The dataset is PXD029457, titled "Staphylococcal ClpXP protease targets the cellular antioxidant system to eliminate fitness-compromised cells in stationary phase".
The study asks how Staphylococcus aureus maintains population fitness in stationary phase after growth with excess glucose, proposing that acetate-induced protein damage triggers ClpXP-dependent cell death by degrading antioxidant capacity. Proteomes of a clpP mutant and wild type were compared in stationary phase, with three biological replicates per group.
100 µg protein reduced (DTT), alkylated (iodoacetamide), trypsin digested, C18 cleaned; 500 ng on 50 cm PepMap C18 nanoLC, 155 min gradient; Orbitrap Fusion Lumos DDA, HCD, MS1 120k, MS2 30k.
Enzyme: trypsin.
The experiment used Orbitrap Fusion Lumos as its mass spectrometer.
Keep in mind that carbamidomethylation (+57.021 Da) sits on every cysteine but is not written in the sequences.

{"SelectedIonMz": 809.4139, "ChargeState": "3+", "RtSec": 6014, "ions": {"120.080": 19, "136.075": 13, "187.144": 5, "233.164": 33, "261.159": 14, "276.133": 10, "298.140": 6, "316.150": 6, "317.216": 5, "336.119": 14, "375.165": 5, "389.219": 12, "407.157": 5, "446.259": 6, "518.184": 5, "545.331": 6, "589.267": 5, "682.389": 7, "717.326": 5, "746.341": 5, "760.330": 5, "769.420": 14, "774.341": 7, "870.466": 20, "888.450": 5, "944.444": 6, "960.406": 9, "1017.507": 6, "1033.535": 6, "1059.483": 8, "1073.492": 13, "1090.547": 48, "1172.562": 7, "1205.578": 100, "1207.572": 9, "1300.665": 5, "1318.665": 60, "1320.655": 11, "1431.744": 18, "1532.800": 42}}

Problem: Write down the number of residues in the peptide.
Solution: Number of residues: 22.

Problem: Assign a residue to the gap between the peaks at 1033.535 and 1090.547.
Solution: Gap 57.012: glycine (G), residue mass 57.021.

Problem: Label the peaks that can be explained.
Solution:
y11	1205.578
y12	1318.665
y10	1090.547
y14	1532.800
a2	233.164
y8	870.466
immonium F	120.080
y13	1431.744
int(GYD)	336.119
y7	769.420
b2	261.159
immonium Y	136.075
b3	389.219
int(FQ)	276.133
y6	682.389
y4	446.259
y9	1033.535
int(DVT)	316.150
y5	545.331
int(DVT-H2O)	298.140
y3	317.216
int(AGYD)	407.157
y12-H2O	1300.665

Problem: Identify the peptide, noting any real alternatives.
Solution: LFQAGYDVTLIDGYTSHVEAVK
Posterior probability: 99%
Next best: none

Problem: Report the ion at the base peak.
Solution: For m/z 1205.578, the assignment is y11: the last 11 residues (DGYTSHVEAVK), charge 1+.

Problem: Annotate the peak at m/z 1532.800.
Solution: m/z 1532.800 represents y14, namely the last 14 residues (TLIDGYTSHVEAVK), charge 1+.

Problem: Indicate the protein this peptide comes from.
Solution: 2-dehydropantoate 2-reductase (panE_2, A0A8G2I004), residues 19 to 40; number of other genes with the same peptide: 7.